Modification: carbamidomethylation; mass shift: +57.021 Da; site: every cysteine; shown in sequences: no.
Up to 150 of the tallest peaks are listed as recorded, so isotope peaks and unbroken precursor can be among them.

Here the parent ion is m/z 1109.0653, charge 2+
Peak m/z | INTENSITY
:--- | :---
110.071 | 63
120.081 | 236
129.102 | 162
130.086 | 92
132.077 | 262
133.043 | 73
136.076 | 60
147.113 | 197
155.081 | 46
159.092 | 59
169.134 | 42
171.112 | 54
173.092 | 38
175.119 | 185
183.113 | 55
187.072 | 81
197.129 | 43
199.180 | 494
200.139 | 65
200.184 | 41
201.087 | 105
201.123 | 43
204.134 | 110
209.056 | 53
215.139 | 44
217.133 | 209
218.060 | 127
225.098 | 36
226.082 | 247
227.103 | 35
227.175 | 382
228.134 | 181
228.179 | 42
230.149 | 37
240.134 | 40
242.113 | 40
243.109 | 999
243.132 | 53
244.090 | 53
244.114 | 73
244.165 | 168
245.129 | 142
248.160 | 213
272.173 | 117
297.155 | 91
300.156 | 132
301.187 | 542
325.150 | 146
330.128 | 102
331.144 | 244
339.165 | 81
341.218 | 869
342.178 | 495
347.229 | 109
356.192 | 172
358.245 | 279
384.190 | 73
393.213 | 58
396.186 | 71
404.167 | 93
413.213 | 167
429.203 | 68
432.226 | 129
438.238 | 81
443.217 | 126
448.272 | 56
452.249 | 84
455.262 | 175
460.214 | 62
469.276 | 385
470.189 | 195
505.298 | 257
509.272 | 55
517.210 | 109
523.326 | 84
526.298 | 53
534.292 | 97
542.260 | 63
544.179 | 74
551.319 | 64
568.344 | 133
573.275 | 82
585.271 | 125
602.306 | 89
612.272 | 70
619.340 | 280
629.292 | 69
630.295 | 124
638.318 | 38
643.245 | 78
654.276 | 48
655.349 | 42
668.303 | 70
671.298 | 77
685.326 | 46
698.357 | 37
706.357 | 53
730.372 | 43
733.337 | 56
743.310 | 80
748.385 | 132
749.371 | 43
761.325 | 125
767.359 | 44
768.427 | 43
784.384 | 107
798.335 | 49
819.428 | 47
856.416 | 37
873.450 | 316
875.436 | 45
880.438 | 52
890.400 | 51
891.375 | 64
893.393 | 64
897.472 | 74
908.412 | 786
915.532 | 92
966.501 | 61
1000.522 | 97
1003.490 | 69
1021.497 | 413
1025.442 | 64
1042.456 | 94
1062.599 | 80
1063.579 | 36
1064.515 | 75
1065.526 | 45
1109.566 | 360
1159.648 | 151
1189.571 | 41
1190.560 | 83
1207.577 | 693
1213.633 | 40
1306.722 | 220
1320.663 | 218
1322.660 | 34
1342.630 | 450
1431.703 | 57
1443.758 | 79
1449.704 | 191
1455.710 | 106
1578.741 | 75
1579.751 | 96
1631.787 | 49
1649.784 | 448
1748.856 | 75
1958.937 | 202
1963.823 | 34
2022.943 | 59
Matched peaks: [(147.113, "y(1) +K"), (248.160, "y(2) +T"), (347.229, "y(3) +V"), (448.272, "y(4) +T"), (505.298, "y(5) +G"), (619.340, "y(6) +N"), (748.385, "y(7) +E"), (908.412, "y(8) +C"), (1021.497, "y(9) +I"), (1207.577, "y(10) +W"), (1320.663, "y(11) +I"), (1449.704, "y(12) +E"), (1578.741, "y(13) +E"), (1649.784, "y(14) +A"), (1748.856, "y(15) +V"), (227.175, "b(2) +LI"), (341.218, "b(3) +N"), (469.276, "b(4) +Q"), (568.344, "b(5) +V"), (768.427, "b(7) +AE"), (897.472, "b(8) +E"), (129.102, "y(1)-H2O"), (130.086, "y(1)-NH3"), (230.149, "y(2)-H2O"), (730.372, "y(7)-H2O"), (890.400, "y(8)-H2O"), (1003.490, "y(9)-H2O"), (1189.571, "y(10)-H2O"), (1190.560, "y(10)-NH3"), (1431.703, "y(12)-H2O"), (1631.787, "y(14)-H2O"), (452.249, "b(4)-NH3"), (551.319, "b(5)-NH3"), (880.438, "b(8)-NH3"), (199.180, "a(2)"), (300.156, "internal VAE"), (330.128, "internal AEE"), (342.178, "internal NQV"), (356.192, "internal INQ"), (413.213, "internal NQVA"), (455.262, "internal INQV"), (517.210, "internal ICEN"), (133.043, "C(cam) immonium"), (159.092, "W immonium"), (200.184, "a(2) isotope"), (228.179, "b(2) isotope"), (1579.751, "y(13) isotope")]
Interpretation: LINQVAEEIWICENGTVTK
Probability correct: 0.99
Mods: only the fixed ones
Formula: C97H157N25O32S
Calculated monoisotopic mass: 2216.1147 Da
Explained intensity: 44%
Backbone bonds with an ion: 17 of 18
Measured neutral mass: 2216.116 Da

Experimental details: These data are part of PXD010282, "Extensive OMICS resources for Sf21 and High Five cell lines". Species listed for the study: Spodoptera frugiperda and Trichoplusia ni. Sample conditions: strain: Sf21; material: cells; extract: tryptic peptides, high pH reversed-phase prefractionated; method: MaxQuant Andromeda peak list, HCD FTMS. The proteins had been digested by trypsin. Fragment m/z values are singly charged equivalents where a charge could be assigned, and as recorded otherwise.